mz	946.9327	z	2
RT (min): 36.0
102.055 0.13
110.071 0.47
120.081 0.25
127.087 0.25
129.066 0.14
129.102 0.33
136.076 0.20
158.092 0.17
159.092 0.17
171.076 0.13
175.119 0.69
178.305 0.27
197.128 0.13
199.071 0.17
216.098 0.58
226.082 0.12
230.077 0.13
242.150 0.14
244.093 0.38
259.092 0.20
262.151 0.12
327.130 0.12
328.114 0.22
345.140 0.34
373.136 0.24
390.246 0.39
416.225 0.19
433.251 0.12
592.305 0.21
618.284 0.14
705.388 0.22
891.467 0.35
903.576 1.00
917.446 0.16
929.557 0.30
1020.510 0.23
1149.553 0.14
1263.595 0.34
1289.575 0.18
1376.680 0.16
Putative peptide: no reliable match
Precursor neutral mass: 1891.851 Da

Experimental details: This sample is of Scylla paramamosain origin. Digested with trypsin. Mass spectrometer: Orbitrap Fusion Lumos. Fragmentation method: HCD.